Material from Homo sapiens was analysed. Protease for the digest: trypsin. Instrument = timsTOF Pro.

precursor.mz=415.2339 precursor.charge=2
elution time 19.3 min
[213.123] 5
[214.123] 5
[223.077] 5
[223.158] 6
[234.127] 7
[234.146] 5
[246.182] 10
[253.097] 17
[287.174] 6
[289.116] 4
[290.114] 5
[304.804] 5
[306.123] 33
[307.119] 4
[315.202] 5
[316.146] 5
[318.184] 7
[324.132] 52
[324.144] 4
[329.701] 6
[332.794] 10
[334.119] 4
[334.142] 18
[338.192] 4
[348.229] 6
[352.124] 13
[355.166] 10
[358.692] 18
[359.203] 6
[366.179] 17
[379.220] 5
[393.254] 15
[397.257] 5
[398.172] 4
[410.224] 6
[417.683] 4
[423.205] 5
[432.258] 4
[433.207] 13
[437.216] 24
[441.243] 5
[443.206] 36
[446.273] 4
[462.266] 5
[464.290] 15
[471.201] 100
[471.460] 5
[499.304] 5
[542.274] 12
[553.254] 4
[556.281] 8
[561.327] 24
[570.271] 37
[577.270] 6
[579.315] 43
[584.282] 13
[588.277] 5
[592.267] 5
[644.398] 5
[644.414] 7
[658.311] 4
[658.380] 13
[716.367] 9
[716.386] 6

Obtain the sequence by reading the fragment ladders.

A neutral mass of 828.453 Da follows from the precursor at m/z 415.2339 with charge 2+.

Beginning at water plus a proton (19.018), read the y ions from the C-terminus:
y2 246.182: +227.164 = a gap (could be K + V, in either order)
y3 393.254: +147.072 = F
y4 464.290: +71.036 = A
y5 579.315: +115.025 = D
y6 716.367: +137.052 = H
Subtract the last y ion from the whole peptide (MH+): 113.09 = L/I

b series, reading in from the N-terminus, initial value a proton (1.007):
b? 366.179: +365.172 = residues left unassigned
b? 437.216: +71.037 = A
b? 584.282: +147.066 = F
The gap from the last b ion to the whole peptide (MH+, less water) is 227.17, which corresponds to a gap (could be K + V, in either order)

So far the sequence reads LHDAF<gap 227.164>, with masses in place of the unread parts. I and L are not distinguished.

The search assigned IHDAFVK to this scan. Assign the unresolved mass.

227.164 Da is VK, whose residues add up to 227.163.
The whole peptide comes to 828.449 Da, against 828.453 measured.

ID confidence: probable
Fragment annotation: a2 (223.158) | y2 (246.182) | int(AFV) (318.184) | int(HDA) (324.132) | int(DAF) (334.142) | y6(2+) (358.692) | b3 (366.179) | y3 (393.254) | int(DAFV) (433.207) | b4 (437.216) | y4 (464.290) | int(HDAF) (471.201) | y5 (579.315) | b5 (584.282) | y6 (716.367)